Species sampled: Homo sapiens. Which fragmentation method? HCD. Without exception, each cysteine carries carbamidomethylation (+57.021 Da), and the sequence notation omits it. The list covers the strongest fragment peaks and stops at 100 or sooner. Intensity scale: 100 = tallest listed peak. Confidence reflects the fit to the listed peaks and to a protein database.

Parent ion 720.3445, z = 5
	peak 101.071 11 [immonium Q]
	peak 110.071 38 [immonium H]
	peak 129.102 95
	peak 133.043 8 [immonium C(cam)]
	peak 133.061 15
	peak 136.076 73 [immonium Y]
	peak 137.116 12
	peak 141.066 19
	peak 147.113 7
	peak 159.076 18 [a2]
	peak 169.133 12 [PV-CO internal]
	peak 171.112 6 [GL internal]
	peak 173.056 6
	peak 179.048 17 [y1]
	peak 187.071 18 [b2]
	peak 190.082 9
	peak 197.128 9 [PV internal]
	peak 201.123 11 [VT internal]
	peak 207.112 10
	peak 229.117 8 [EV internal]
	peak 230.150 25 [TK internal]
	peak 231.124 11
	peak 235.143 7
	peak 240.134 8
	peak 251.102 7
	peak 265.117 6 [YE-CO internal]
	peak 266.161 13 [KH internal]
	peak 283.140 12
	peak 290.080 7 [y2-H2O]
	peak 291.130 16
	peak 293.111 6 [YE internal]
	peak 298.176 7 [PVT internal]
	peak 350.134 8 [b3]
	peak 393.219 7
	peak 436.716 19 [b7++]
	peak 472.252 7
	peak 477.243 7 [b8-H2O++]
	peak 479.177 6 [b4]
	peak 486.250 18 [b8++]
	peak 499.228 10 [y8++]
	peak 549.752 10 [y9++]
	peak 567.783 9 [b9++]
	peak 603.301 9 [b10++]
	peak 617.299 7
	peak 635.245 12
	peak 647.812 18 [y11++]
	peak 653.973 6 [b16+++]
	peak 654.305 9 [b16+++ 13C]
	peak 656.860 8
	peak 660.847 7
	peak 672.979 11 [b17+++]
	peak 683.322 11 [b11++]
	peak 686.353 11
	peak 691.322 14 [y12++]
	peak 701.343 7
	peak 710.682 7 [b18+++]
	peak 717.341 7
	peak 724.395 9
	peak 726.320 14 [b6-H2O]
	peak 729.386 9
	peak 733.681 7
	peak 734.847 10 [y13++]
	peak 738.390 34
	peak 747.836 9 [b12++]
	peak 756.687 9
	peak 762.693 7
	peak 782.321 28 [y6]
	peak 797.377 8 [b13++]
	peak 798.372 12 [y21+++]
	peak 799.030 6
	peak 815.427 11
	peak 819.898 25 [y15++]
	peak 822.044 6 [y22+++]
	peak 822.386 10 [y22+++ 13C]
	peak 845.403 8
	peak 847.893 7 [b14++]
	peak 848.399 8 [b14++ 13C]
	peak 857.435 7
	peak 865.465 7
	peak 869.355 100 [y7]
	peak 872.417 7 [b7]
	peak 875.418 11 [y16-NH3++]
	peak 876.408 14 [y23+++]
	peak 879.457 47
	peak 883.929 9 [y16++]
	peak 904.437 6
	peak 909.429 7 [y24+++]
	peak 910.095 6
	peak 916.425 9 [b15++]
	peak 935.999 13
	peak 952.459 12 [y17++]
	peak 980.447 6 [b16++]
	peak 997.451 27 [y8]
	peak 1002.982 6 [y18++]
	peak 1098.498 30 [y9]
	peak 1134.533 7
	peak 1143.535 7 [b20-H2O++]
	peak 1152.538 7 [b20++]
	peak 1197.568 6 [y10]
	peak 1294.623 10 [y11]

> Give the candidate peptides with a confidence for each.
ADYEKHKVYACEVTHQGLSSPVTKSFNRGEC, confident

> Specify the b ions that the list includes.
b2, b3, b4, b7, b8, b9, b10, b11, b12, b13, b14, b15, b16, b17, b18 and b20.

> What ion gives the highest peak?
That peak, m/z 869.355, is y7: the last 7 residues (SFNRGEC), charge 1+.

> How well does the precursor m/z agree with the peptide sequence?
The theoretical m/z is 720.3428, which gives an error of +2.4 ppm.